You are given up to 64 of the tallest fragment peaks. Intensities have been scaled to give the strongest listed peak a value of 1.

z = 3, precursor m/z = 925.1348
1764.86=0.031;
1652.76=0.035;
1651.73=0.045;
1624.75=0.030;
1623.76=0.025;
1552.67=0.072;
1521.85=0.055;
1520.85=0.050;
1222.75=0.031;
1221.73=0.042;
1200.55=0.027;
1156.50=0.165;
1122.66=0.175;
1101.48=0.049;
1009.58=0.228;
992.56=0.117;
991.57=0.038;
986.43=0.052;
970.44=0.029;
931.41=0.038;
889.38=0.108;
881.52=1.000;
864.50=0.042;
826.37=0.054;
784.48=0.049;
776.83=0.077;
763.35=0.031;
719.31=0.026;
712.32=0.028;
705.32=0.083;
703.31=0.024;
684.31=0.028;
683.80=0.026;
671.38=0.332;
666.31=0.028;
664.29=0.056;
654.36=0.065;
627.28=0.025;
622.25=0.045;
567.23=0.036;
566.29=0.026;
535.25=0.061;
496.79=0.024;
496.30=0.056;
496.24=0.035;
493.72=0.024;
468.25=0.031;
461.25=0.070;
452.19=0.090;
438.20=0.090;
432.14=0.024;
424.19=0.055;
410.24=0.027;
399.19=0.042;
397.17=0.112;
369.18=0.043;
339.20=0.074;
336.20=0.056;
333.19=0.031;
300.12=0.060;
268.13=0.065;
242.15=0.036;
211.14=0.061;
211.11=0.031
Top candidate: GEAGHP[Oxidation]GPP[Oxidation]GPP[Oxidation]GPP[Oxidation]GEVIQPLPIQASR
Confidence: likely
Precursor neutral mass: 2772.383 Da
Peak annotations:
m/z 211.11: PP[Oxidation] internal
m/z 211.14: PL internal
m/z 242.15: IQ internal
m/z 268.13: P[Oxidation]GP internal
m/z 300.12: P[Oxidation]GE internal
m/z 333.19: y3
m/z 336.20: y6++
m/z 339.20: IQP internal
m/z 397.17: PP[Oxidation]GE internal
m/z 399.19: P[Oxidation]GEV internal
m/z 410.24: PIQA internal
m/z 424.19: a5
m/z 438.20: P[Oxidation]GPP[Oxidation]G internal
m/z 452.19: b5
m/z 461.25: y4
m/z 493.72: b11++
m/z 535.25: P[Oxidation]GPP[Oxidation]GP internal
m/z 622.25: b7
m/z 627.28: b14++
m/z 654.36: y6-NH3
m/z 671.38: y6
m/z 683.80: b15++
m/z 684.31: b15++ isotope
m/z 703.31: b16-H2O++
m/z 712.32: b16++
m/z 719.31: b8
m/z 776.83: b17++
m/z 784.48: y7
m/z 826.37: b18++
m/z 864.50: y8-NH3
m/z 881.52: y8
m/z 889.38: b10
m/z 986.43: b11
m/z 991.57: y9-H2O
m/z 992.56: y9-NH3
m/z 1009.58: y9
m/z 1122.66: y10
m/z 1156.50: b13
m/z 1221.73: y11
m/z 1520.85: y14
m/z 1521.85: y14 isotope
m/z 1552.67: b17
m/z 1651.73: b18

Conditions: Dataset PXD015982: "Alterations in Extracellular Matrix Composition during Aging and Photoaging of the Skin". Material from Homo sapiens was analysed. The digestion used trypsin. The mass spectrometer used for acquisition was LTQ Orbitrap Velos.